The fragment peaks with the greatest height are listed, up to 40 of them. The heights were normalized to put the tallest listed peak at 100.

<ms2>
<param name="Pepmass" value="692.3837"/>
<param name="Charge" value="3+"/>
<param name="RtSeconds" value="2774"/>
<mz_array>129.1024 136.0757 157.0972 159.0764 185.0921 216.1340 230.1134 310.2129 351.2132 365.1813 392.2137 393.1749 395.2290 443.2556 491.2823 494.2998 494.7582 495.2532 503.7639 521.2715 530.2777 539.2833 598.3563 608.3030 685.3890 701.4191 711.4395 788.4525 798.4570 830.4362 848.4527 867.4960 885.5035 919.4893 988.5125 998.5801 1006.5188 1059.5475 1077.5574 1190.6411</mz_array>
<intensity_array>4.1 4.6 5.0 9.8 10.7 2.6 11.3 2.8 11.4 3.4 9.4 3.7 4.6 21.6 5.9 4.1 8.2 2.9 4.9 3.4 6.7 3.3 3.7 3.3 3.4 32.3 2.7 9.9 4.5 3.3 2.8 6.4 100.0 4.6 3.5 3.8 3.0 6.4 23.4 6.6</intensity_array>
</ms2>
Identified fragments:
m/z 885.5035: y9
m/z 701.4191: y7
m/z 1077.5574: b11
m/z 443.2556: y9^2
m/z 351.2132: y7^2
m/z 230.1134: b3
m/z 185.0921: int PS
m/z 788.4525: y8
m/z 159.0764: b2
m/z 392.2137: y4
m/z 494.7582: b10-18^2
m/z 530.2777: b11-18^2
m/z 1190.6411: b12
m/z 1059.5475: b11-18
m/z 867.4960: y9-18
m/z 491.2823: y5
m/z 157.0972: int PS-28
m/z 503.7639: b10^2
m/z 395.2290: int LPSP
m/z 136.0757: immonium Y
m/z 919.4893: b9
m/z 129.1024: y1-18
m/z 494.2998: int PSPLV
m/z 998.5801: y10
m/z 393.1749: b4
m/z 988.5125: b10-18
m/z 365.1813: a4
m/z 608.3030: b6
m/z 539.2833: b11^2
m/z 1006.5188: b10
m/z 495.2532: b10-17^2
m/z 310.2129: int PLV
m/z 216.1340: int SK
Call: TGAYSKPTLSALPSPLVTSGK
Reliability: secure, 98%
PTMs: none | Formula: C93H155N23O30 | Theoretical neutral mass: 2074.1310 Da | Precursor error: -0.8 ppm | Explained intensity: 94% | From protein: Leukocyte immunoglobulin-like receptor subfamily B member 4 (LILRB4, Q8NHJ6) | Position in protein: 118-138 | Taxon: Homo sapiens | Measured neutral mass: 2074.129 Da | Order taken from the database: T1-G2, S5-K6, P7-L9, P15-L16, T18-K21

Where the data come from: The sample was obtained from Homo sapiens. Tandem mass spectra were obtained by HCD.